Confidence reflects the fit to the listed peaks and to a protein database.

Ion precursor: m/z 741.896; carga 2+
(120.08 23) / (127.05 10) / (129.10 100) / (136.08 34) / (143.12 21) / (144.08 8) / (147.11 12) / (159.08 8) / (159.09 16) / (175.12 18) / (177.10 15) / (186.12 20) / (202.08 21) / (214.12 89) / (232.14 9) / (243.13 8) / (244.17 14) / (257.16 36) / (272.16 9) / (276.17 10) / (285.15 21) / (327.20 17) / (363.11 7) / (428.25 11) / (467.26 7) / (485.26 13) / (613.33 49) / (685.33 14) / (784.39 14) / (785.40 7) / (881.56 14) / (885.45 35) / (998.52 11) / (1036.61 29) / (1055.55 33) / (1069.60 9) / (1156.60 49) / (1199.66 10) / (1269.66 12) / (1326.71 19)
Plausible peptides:
  (cam)-VGLTGLTVAEYFR - 85%
Mods: carbamidomethylation on the N-terminus | Formula: C68H107N17O20 | Calculated mass: 1481.7878 Da | Intensity explained: 62% | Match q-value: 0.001
Peak annotations: 175.12 (y1) | 485.26 (y3) | 685.33 (y5) | 784.39 (y6) | 885.45 (y7) | 998.52 (y8) | 1055.55 (y9) | 1156.60 (y10) | 1269.66 (y11) | 1326.71 (y12) | 214.12 (b2) | 327.20 (b3) | 428.25 (b4) | 467.26 (b5-18) | 129.10 (a1) | 186.12 (a2) | 159.08 (internal-TG) | 272.16 (internal-GLT) | 120.08 (imm(F)) | 136.08 (imm(Y))

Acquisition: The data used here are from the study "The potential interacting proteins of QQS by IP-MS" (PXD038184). In terms of species, the sample is from Arabidopsis thaliana. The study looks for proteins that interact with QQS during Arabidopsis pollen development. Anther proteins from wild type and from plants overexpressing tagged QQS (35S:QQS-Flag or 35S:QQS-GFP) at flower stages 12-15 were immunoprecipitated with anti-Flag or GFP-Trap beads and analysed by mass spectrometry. Experimental condition: material: anthers; time: flower stage 12-15; extract: immunoprecipitate. Protease used: trypsin. Which instrument and fragmentation? LTQ and HCD.